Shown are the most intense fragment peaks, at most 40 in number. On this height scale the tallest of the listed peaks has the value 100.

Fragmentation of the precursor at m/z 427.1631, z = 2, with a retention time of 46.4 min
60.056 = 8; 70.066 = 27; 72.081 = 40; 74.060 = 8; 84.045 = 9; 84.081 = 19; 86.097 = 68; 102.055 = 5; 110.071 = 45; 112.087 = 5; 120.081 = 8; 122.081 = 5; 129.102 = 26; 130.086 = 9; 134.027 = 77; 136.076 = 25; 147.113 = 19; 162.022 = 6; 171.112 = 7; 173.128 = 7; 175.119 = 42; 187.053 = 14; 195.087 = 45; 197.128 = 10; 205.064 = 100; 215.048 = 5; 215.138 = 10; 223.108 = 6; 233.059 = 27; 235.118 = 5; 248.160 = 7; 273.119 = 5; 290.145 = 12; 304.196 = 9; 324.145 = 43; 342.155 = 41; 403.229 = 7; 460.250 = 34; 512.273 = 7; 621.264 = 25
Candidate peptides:
  C[Carboxymethyl]AC[Carboxymethyl]GLDR [secure, 99%]
Chemical formula: C31H52N10O14S2 | Monoisotopic mass: 852.3106 Da | Matched intensity: 47% | Bond coverage: 5 of 6 | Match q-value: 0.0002 | Protein match: Contactin-associated protein 1 (CNTNAP1, U3F7V4) | Location: 714-720 | Order not shown by the fragments: C1-A2
Identified fragments: 205.064: a2, 134.027: a1, 86.097: immonium L/I, 175.119: y1, 460.250: y4, 233.059: b2, 621.264: y5, 290.145: y2, 403.229: y3, 171.112: int(GL), 112.087: immonium R-NH3, 215.048: b2-H2O, 273.119: y2-NH3

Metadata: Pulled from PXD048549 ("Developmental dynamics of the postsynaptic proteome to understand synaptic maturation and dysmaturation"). The study covers Callithrix jacchus and Mus musculus. Postsynaptic density purified by differential and sucrose gradient centrifugation; reduction, carboxymethylation, desalting, trypsin digestion; nano-LC C18 250 min gradient on Q Exactive HF-X, positive mode, top-10 data-dependent acquisition, label-free quantification. Experimental condition: health: normal; time: adult; extract: postsynaptic density fraction. Digestion of the proteins employed trypsin. Measured on Q Exactive HF-X (HCD).